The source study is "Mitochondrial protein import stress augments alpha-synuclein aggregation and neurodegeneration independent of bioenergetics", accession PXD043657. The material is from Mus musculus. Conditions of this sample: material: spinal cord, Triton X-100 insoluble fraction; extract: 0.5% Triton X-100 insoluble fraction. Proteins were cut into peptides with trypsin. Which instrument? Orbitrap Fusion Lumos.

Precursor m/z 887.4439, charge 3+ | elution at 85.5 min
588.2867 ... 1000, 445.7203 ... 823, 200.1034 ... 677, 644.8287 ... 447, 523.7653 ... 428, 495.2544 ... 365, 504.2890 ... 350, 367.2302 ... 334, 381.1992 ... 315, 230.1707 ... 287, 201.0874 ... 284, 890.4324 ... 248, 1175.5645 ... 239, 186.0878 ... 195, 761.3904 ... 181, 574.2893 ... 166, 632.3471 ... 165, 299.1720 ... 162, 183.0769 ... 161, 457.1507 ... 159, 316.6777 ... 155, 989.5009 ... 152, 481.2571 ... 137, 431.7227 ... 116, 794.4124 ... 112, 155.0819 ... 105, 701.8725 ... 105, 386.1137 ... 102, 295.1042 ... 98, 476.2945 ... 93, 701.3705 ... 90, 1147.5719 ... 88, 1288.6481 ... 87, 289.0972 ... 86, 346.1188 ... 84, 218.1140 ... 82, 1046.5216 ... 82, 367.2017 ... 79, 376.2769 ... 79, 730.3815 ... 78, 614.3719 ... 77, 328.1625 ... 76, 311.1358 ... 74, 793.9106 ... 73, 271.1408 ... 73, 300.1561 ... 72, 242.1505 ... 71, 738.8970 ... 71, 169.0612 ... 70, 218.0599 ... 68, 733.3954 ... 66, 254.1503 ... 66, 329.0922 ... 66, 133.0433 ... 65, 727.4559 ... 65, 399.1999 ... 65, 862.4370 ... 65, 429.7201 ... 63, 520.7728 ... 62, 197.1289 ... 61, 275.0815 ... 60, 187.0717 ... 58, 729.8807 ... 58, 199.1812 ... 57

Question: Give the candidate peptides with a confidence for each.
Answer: (tmt)-HHQEEVGELLGQIQGC(cam)GAAQAQA
Conf.: 0.99

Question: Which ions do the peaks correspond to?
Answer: 133.04 (Imm-C(cam)), 169.06 (internal GE-H2O), 186.09 (internal GQ), 187.07 (internal GE), 200.10 (y2-H2O), 201.09 (y2-NH3), 218.06 (internal GC(cam)), 218.11 (y2), 230.17 (intact tag), 242.15 (internal QI), 271.14 (y3-H2O), 275.08 (internal GC(cam)G), 289.10 (internal C(cam)GA), 299.17 (internal LGQ), 300.16 (internal GEL), 316.68 (b3++), 328.16 (internal QAQ), 346.12 (internal QGC(cam)), 367.23 (b1), 381.20 (b4++), 399.20 (y4-H2O), 445.72 (b5++), 476.29 (a2), 495.25 (b6++), 504.29 (b2), 523.77 (b7++), 588.29 (b8++), 632.35 (b3), 644.83 (b9++), 701.37 (b10++), 701.87 (b10++ iso1), 729.88 (b11++), 730.38 (b11++ iso1), 733.40 (a4), 761.39 (b4), 793.91 (b12++), 794.41 (b12++ iso1), 862.44 (a5), 890.43 (b5), 989.50 (b6), 1046.52 (b7), 1147.57 (a8), 1175.56 (b8), 1288.65 (b9)

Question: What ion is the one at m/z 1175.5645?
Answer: The signal at m/z 1175.5645 corresponds to b8, namely the first 8 residues (HHQEEVGE), charge 1+.